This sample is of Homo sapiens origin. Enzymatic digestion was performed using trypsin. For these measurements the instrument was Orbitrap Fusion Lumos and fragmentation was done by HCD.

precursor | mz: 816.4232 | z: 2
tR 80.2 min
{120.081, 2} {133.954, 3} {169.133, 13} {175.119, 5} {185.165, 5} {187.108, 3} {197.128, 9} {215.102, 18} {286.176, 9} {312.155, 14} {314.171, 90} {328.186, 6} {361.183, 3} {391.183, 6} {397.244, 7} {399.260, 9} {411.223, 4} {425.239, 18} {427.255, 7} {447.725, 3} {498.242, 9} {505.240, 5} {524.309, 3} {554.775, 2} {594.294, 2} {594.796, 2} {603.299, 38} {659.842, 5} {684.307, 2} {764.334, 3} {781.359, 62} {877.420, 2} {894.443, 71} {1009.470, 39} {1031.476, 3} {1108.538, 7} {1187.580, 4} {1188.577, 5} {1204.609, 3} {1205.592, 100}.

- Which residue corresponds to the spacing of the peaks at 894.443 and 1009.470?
  That is a gap of 115.027, so it matches asparagine (N) with deamidation (residue mass 115.027).

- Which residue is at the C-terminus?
  Arginine, symbol R.

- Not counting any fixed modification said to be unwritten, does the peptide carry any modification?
  Yes, namely deamidation on N7 and deamidation on Q14.

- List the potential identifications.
  VDVIPVN[Deamidated]LPGEHGQ[Deamidated]R (firm)

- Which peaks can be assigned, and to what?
  169.133: internal PV-CO, 175.119: y1, 187.108: a2, 197.128: internal PV, 215.102: b2, 286.176: a3, 312.155: internal PVN[Deamidated], 314.171: b3, 328.186: internal DVI, 361.183: y3, 391.183: y7^2+, 399.260: a4, 425.239: internal DVIP, 427.255: b4, 447.725: y8^2+, 498.242: y4, 505.240: y9^2+, 524.309: b5, 554.775: y10^2+, 594.294: y11-H2O^2+, 594.796: y11-H2O^2+ isotope, 603.299: y11^2+, 659.842: y12^2+, 684.307: y6, 764.334: y7-NH3, 781.359: y7, 877.420: y8-NH3, 894.443: y8, 1009.470: y9, 1108.538: y10, 1187.580: y11-H2O, 1188.577: y11-H2O isotope, 1205.592: y11

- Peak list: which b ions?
  b2, b3, b4 and b5.

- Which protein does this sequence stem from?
  Fibronectin (FN1, P02751), residues 939 to 953.